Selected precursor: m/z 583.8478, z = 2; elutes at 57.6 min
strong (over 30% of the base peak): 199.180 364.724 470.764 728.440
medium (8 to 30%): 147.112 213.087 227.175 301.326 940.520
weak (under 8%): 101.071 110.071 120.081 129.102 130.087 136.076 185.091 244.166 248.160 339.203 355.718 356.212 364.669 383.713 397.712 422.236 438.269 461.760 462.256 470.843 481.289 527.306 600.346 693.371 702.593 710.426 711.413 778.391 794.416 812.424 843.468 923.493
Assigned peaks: 147.112 is y1 +K, 248.160 is y2 +T, 728.440 is y6, 364.724 is y6 2+, 843.468 is y7 +D, 422.236 is y7 2+, 940.520 is y8 +P, 470.764 is y8 2+, 527.306 is y9 2+ +I, 227.175 is b2 +LI, 129.102 is y1-H2O, 130.087 is y1-NH3, 710.426 is y6-H2O, 711.413 is y6-NH3, 355.718 is y6-H2O 2+, 356.212 is y6-NH3 2+, 923.493 is y8-NH3, 461.760 is y8-H2O 2+, 199.180 is a2, 185.091 is internal PD-CO, 213.087 is internal PD, 481.289 is internal PRNL, 693.371 is internal PDPRNL
Hits:
* LIPDPRNLTK - near certain
Precursor mass error: -0.7 ppm; Cleavages seen: 6 of 9; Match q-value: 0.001; Source protein: Protein kinase C gamma type (Prkcg, P63318); Neutral mass: 1165.681 Da

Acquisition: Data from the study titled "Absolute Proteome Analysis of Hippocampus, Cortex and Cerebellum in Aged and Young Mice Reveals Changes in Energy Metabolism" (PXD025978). Sample origin: Mus musculus. Enzyme: trypsin. The peptide ions were fragmented by HCD; the mass spectrometer was Q Exactive HF.